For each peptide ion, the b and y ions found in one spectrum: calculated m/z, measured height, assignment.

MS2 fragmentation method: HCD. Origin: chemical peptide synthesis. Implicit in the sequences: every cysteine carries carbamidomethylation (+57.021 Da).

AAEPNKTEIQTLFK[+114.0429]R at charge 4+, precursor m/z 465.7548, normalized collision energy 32
mass:143.081 height:380 ann:b2
mass:175.119 height:160 ann:y1
mass:272.124 height:80 ann:b3
mass:282.666 height:40 ann:y3++
mass:339.208 height:20 ann:y4++
mass:417.257 height:190 ann:y2
mass:421.206 height:20 ann:b8++
mass:530.298 height:40 ann:y12+++
mass:564.325 height:999 ann:y3
mass:592.301 height:20 ann:b11++
mass:677.409 height:330 ann:y4
mass:689.396 height:40 ann:y10++
mass:712.362 height:20 ann:b7
mass:746.418 height:30 ann:y11++
mass:778.457 height:480 ann:y5
mass:794.944 height:80 ann:y12++
mass:841.405 height:130 ann:b8
mass:906.516 height:110 ann:y6
mass:954.489 height:40 ann:b9
mass:1249.690 height:30 ann:y9

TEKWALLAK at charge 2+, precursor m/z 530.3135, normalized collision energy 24
mass:147.113 height:220 ann:y1
mass:218.150 height:250 ann:y2
mass:231.098 height:370 ann:b2
mass:331.234 height:110 ann:y3
mass:359.193 height:100 ann:b3
mass:415.268 height:999 ann:y7++
mass:421.742 height:20 ann:b7++
mass:444.318 height:80 ann:y4
mass:457.261 height:20 ann:b8++
mass:479.790 height:140 ann:y8++
mass:515.355 height:270 ann:y5
mass:545.272 height:120 ann:b4
mass:616.309 height:70 ann:b5
mass:701.434 height:849 ann:y6
mass:729.393 height:100 ann:b6
mass:829.529 height:629 ann:y7
mass:842.477 height:140 ann:b7
mass:913.514 height:170 ann:b8
mass:958.572 height:20 ann:y8

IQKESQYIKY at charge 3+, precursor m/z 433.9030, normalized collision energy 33
mass:182.081 height:350 ann:y1
mass:242.150 height:110 ann:b2
mass:293.665 height:30 ann:y4++
mass:310.176 height:999 ann:y2
mass:370.245 height:10 ann:b3
mass:423.260 height:160 ann:y3
mass:499.287 height:30 ann:b4
mass:529.779 height:110 ann:y8++
mass:586.324 height:160 ann:y4
mass:593.809 height:40 ann:y9++
mass:714.382 height:40 ann:y5
mass:801.414 height:70 ann:y6
mass:877.441 height:60 ann:b7
mass:930.457 height:100 ann:y7

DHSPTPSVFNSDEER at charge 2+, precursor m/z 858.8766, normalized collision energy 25
mass:175.119 height:30 ann:y1
mass:253.093 height:629 ann:b2
mass:304.162 height:40 ann:y2
mass:340.125 height:659 ann:b3
mass:433.204 height:70 ann:y3
mass:538.226 height:160 ann:b5
mass:590.267 height:110 ann:y10++
mass:635.263 height:20 ann:y5
mass:689.318 height:60 ann:y12++
mass:732.834 height:210 ann:y13++
mass:749.306 height:30 ann:y6
mass:801.363 height:120 ann:y14++
mass:821.379 height:30 ann:b8
mass:896.374 height:90 ann:y7
mass:968.447 height:20 ann:b9
mass:995.443 height:40 ann:y8
mass:1082.475 height:40 ann:y9
mass:1179.528 height:360 ann:y10
mass:1280.575 height:50 ann:y11
mass:1284.549 height:40 ann:b12
mass:1377.628 height:999 ann:y12
mass:1413.592 height:30 ann:b13
mass:1464.660 height:370 ann:y13
mass:1542.634 height:30 ann:b14

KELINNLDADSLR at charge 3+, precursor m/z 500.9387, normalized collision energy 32
mass:175.119 height:80 ann:y1
mass:258.145 height:40 ann:b2
mass:288.203 height:30 ann:y2
mass:299.682 height:10 ann:b5++
mass:356.703 height:50 ann:b6++
mass:371.229 height:120 ann:b3
mass:375.235 height:290 ann:y3
mass:484.313 height:130 ann:b4
mass:490.262 height:230 ann:y4
mass:561.299 height:450 ann:y5
mass:598.356 height:120 ann:b5
mass:676.326 height:999 ann:y6
mass:712.399 height:340 ann:b6
mass:789.410 height:60 ann:y7
mass:825.483 height:10 ann:b7
mass:940.510 height:30 ann:b8